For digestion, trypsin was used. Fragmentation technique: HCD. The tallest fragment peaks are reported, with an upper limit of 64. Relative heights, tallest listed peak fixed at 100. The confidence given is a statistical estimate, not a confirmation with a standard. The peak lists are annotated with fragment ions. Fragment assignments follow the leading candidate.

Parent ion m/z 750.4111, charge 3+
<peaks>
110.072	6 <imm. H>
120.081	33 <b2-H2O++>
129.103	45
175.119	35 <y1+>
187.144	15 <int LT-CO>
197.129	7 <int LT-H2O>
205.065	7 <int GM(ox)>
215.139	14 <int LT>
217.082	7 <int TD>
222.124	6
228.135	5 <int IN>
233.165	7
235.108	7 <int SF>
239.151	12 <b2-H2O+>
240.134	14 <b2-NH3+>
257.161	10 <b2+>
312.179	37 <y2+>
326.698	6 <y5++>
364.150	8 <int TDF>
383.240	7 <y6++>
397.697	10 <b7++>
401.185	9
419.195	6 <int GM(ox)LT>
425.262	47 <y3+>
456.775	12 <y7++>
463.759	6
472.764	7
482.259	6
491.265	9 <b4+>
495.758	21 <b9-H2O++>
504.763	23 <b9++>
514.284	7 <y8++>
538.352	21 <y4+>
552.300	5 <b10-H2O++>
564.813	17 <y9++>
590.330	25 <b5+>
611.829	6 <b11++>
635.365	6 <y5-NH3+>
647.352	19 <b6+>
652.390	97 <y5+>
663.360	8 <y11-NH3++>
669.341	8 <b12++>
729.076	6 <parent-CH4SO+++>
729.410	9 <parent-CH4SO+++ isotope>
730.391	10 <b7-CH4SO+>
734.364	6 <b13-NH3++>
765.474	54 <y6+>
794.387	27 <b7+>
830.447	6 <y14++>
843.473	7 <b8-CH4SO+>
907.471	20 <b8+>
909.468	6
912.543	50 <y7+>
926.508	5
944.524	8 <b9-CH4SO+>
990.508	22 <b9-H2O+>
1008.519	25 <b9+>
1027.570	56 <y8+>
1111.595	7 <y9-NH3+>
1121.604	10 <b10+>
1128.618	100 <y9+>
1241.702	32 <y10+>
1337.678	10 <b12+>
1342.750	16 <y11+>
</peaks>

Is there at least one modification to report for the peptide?
Yes, report oxidation on M7.

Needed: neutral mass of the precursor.
2248.211 Da, which is the difference m/z − 1.00728 multiplied by 3.

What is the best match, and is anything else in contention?
KQSFVGM(ox)LTITDFINILHR (firm)

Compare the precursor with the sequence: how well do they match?
Computed m/z 750.4085, giving +3.4 ppm error.

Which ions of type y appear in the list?
y1, y2, y3, y4, y5, y6, y7, y8, y9, y10, y11 and y14.